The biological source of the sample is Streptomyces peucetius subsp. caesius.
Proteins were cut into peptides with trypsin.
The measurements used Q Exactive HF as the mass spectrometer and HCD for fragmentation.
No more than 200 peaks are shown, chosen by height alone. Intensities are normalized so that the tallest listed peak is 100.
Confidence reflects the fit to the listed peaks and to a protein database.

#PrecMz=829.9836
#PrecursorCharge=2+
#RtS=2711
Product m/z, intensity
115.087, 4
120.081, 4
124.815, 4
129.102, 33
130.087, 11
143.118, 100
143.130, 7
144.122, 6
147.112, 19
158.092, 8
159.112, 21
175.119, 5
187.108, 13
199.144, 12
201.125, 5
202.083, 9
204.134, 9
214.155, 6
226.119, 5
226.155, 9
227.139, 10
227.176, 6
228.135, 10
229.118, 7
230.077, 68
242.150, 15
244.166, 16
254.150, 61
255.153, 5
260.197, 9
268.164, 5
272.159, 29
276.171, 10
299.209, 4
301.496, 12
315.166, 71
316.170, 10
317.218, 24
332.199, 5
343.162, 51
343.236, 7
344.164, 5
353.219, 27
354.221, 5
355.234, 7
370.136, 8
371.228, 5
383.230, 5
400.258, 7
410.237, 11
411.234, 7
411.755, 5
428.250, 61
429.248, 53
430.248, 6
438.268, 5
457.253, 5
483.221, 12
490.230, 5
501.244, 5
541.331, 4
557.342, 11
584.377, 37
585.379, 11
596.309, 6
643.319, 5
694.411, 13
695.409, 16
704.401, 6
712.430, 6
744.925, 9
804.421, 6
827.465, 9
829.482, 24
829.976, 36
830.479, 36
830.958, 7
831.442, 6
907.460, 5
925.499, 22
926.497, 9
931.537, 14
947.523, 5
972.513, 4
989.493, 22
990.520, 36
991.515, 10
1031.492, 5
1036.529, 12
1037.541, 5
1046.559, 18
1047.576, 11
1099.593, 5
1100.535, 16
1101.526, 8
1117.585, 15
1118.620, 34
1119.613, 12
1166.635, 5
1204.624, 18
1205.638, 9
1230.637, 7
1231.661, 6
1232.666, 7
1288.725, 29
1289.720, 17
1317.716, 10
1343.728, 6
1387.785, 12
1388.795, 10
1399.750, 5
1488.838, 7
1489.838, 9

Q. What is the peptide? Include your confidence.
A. (+57.02)-ITVGIKYDQPGLGLK (0.90)

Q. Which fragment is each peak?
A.
y1-H2O	129.102
y1-NH3	130.087
a1	143.118
a1 13C	144.122
y1	147.112
internal TV	201.125
internal QP	226.119
internal GLG	228.135
a2	244.166
b2-H2O	254.150
b2-H2O 13C	255.153
y2	260.197
internal PGL	268.164
b2	272.159
y3-H2O	299.209
y3	317.218
a3	343.236
b3-H2O	353.219
b3-H2O 13C	354.221
b3	371.228
a4	400.258
b4-H2O	410.237
b4	428.250
internal PGLGL	438.268
b5	541.331
y6	584.377
y6 13C	585.379
y13 2+	694.411
y7-NH3	695.409
y7	712.430
y14 2+	744.925
y8	827.465
prec 2+	829.976
prec 2+ 13C	830.479
b8	947.523
y9-H2O	972.513
y9	990.520
y9 13C	991.515
y10	1118.620
y10 13C	1119.613
y12	1288.725
y12 13C	1289.720
y13	1387.785
y13 13C	1388.795
b13	1399.750
y14	1488.838
y14 13C	1489.838

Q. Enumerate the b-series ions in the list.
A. b2, b3, b4, b5, b8 and b13.

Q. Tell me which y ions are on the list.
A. y1, y2, y3, y6, y7, y8, y9, y10, y12, y13 and y14.